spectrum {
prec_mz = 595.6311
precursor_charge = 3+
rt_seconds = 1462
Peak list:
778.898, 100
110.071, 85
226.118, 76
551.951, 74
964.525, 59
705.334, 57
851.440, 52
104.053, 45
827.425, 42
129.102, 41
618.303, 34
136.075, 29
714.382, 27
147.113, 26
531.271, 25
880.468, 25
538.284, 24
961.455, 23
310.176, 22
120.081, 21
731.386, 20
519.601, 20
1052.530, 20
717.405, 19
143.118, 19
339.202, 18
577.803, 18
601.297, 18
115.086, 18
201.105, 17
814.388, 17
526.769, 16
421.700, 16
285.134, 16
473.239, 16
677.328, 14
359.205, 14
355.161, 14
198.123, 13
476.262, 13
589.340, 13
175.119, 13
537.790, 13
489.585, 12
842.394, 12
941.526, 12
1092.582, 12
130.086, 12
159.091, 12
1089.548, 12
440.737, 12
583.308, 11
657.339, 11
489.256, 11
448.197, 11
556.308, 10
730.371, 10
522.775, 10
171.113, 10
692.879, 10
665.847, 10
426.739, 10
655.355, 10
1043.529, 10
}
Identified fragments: 175.12 [y1], 677.33 [y5], 814.39 [y6], 961.46 [y7], 1089.55 [y8], 665.85 [y10++], 730.37 [y11++], 778.90 [y12++], 519.60 [y12+++], 827.43 [y13++], 551.95 [y13+++], 657.34 [y10-NH3++], 201.11 [a2], 355.16 [int PEQ], 104.05 [imm M], 110.07 [imm H], 120.08 [imm F]
Putative peptide: MPPEQLKFHEELMR 0.99
Molecular formula: C79H125N21O22S2 | Precursor error: -1.9 ppm | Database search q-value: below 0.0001 | Protein's organism: Akkermansia muciniphila | Measured neutral mass: 1783.871 Da
Apparently also in the isolation window: AVFHYIPLHSSPAGMR [z=3] - 171.11 [b2], 531.27 [y5], 618.30 [b5], 705.33 [y7], 731.39 [b6], 842.39 [y8], 941.53 [b8], 1052.53 [y10]

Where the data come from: Organism: Akkermansia muciniphila ATCC BAA-835. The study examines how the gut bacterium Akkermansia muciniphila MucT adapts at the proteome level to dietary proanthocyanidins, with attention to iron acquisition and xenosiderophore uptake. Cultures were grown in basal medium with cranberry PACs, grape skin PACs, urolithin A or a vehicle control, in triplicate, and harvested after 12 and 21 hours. Sample details: strain: MucT (ATCC BAA-835); material: cells; medium: basal medium; treatment: vehicle control; time: 21 h. enzyme=trypsin. Acquisition: HCD on Orbitrap Exploris 480.